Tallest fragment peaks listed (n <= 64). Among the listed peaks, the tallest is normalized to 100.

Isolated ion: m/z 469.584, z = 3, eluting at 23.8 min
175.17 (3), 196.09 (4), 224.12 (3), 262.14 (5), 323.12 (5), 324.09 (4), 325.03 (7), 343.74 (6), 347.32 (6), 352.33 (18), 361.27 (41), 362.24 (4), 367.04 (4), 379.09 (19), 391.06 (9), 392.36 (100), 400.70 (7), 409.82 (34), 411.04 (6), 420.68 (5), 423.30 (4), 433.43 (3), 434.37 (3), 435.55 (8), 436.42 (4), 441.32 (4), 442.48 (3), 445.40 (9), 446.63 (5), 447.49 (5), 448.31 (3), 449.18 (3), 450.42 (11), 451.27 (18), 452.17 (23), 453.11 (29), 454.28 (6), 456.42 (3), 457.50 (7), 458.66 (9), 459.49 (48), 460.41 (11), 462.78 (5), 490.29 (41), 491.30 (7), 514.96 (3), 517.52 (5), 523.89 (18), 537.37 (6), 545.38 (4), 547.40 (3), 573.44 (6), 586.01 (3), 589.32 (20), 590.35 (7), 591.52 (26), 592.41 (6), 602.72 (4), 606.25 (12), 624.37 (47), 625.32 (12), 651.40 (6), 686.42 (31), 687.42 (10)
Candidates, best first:
  ASH[Carbamidomethyl]ALSPPVEVSR [40%]
  [Carbamidomethyl]-ASHALSPPVEVSR [30%]
  another sequence or form [30%]
Neutral mass: 1405.730 Da
Peak assignments, taking the likeliest candidate:
175.17 3 y1
196.09 4 n/a
224.12 3 n/a
262.14 5 y2
323.12 5 n/a
324.09 4 n/a
325.03 7 n/a
343.74 6 y6++
347.32 6 n/a
352.33 18 b7-H2O++
361.27 41 y3
362.24 4 y3 isotope
367.04 4 n/a
379.09 19 n/a
391.06 9 n/a
392.36 100 y7++
400.70 7 n/a
409.82 34 b8++
411.04 6 n/a
420.68 5 n/a
423.30 4 n/a
433.43 3 n/a
434.37 3 n/a
435.55 8 n/a
436.42 4 n/a
441.32 4 n/a
442.48 3 n/a
445.40 9 n/a
446.63 5 n/a
447.49 5 n/a
448.31 3 n/a
449.18 3 n/a
450.42 11 b9-H2O++
451.27 18 n/a
452.17 23 n/a
453.11 29 n/a
454.28 6 n/a
456.42 3 n/a
457.50 7 n/a
458.66 9 n/a
459.49 48 b9++
460.41 11 n/a
462.78 5 n/a
490.29 41 y4
491.30 7 y4 isotope
514.96 3 n/a
517.52 5 n/a
523.89 18 b10++
537.37 6 b5
545.38 4 n/a
547.40 3 n/a
573.44 6 n/a
586.01 3 n/a
589.32 20 y5
590.35 7 y5 isotope
591.52 26 n/a
592.41 6 n/a
602.72 4 n/a
606.25 12 n/a
624.37 47 b6
625.32 12 b6 isotope
651.40 6 n/a
686.42 31 y6
687.42 10 y6 isotope

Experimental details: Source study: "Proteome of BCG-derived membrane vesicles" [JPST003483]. Taxonomy: Mycobacterium tuberculosis variant bovis BCG. Experimental condition: strain: BCG; material: membrane vesicles; extract: SDS-PAGE in-gel tryptic digest. Digestion enzyme: trypsin. MS instrument: LTQ Orbitrap Velos Pro. Fragments were measured at unit resolution, so match them within 0.5 m/z.